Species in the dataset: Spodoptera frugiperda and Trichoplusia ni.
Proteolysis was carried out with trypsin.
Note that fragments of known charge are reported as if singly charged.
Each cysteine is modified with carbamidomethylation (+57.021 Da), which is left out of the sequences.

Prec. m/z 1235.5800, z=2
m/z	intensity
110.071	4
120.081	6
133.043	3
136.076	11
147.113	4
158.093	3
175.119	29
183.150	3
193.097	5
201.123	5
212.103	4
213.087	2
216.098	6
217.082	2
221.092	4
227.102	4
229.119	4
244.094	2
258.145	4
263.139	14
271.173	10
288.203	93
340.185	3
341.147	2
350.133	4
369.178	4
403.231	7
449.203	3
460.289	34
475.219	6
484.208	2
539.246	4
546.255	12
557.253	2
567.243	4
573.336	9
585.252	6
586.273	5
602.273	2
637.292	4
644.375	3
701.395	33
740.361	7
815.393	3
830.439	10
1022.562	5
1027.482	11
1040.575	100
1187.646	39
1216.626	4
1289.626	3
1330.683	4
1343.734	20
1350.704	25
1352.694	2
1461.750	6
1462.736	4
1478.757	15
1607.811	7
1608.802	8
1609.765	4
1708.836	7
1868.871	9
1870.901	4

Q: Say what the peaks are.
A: [(175.119, "y(1)"), (288.203, "y(2)"), (403.231, "y(3)"), (573.336, "y(5)"), (644.375, "y(6)"), (701.395, "y(7)"), (830.439, "y(8)"), (1040.575, "y(10)"), (1187.646, "y(11)"), (1350.704, "y(12)"), (1478.757, "y(13)"), (1607.811, "y(14)"), (1708.836, "y(15)"), (1868.871, "y(16)"), (258.145, "b(3)"), (602.273, "b(6)"), (158.093, "y(1)-NH3"), (271.173, "y(2)-NH3"), (1022.562, "y(10)-H2O"), (1461.750, "y(13)-NH3"), (369.178, "b(4)-H2O"), (484.208, "b(5)-NH3"), (585.252, "b(6)-NH3"), (201.123, "int ID-CO"), (216.098, "int NT"), (217.082, "int SE"), (229.119, "int ID"), (244.094, "int EN"), (340.185, "int PLE"), (120.081, "imm. F"), (133.043, "imm. C(cam)"), (136.076, "imm. Y"), (1608.802, "y(14) M+1")]

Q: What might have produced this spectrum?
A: {"LGSENTCTEQYFPLEGAGIDLR": 0.99}

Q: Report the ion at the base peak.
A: Ion: y(10). m/z: 1040.575. Corresponds to the last 10 residues (PLEGAGIDLR), charge 1+.

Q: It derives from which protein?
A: NADH-ubiquinone oxidoreductase 75 kDa subunit, mitochondrial (LOC118271651, A0A9R0D7M0, Spodoptera frugiperda), residues 369 to 390 (not unique: other genes encoding it, 1).